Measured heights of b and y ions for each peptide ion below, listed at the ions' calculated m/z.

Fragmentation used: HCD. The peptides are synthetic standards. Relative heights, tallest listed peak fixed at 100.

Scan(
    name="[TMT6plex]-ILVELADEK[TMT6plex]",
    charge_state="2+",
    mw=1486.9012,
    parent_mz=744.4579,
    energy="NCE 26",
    mz=[343.25,376.28,456.34,505.32,555.41,620.35,684.45,691.38,797.53,804.47,868.57,933.51,983.60,1032.58,1112.64,1145.66],
    I=[80,45,62,100,53,30,57,54,43,47,24,64,77,55,27,77],
    annotation=["b1","y1","b2","y2","b3","y3","b4","y4","b5","y5","b6","y6","b7","y7","b8","y8"]
)

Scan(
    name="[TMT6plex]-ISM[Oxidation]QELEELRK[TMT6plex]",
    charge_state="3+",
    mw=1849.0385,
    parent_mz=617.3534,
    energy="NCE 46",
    mz=[266.69,323.23,343.25,376.28,387.76,430.29,452.28,508.82,532.38,573.34,577.32,637.37,645.46,705.38,774.50,834.42,903.55,1016.63,1474.78],
    I=[3,38,67,100,16,38,3,19,3,4,12,9,9,4,5,6,9,9,11],
    annotation=["y2²⁺","y3²⁺","b1","y1","y4²⁺","b2","y5²⁺","y6²⁺","y2","y7²⁺","b3","y8²⁺","y3","b4","y4","b5","y5","y6","b10"]
)

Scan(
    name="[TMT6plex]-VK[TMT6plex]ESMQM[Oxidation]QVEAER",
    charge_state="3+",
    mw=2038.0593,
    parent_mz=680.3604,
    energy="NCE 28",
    mz=[175.12,304.16,329.24,343.75,375.20,408.27,451.79,504.24,517.31,581.34,603.31,654.86,718.89,731.37,768.42,832.94,868.46,932.98,1033.61],
    I=[100,6,22,11,56,56,61,22,56,100,28,17,22,28,6,6,11,6,11],
    annotation=["y1","y2","b1","b2²⁺","y3","b3²⁺","b4²⁺","y4","b5²⁺","b6²⁺","y5","b7²⁺","b8²⁺","y6","b9²⁺","b10²⁺","b11²⁺","b12²⁺","b5"]
)

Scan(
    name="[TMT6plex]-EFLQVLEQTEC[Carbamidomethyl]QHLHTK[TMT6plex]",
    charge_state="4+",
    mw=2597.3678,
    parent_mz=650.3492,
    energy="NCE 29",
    mz=[359.21,364.24,376.28,432.77,477.32,496.80,504.26,506.28,547.27,576.81,584.97,614.38,617.99,619.37,641.33,691.86,727.47,747.42,755.89,820.41,846.49,864.53,876.95,926.48,959.58,1088.62],
    I=[2,2,15,4,14,1,2,21,2,13,6,19,1,32,21,51,8,100,34,68,73,7,36,9,14,9],
    annotation=["b1","y4²⁺","y1","y5²⁺","y2","y6²⁺","y10³⁺","b2","y11³⁺","y7²⁺","y12³⁺","y3","y13³⁺","b3","y8²⁺","y9²⁺","y4","b4","y10²⁺","y11²⁺","b5","y5","y12²⁺","y13²⁺","b6","b7"]
)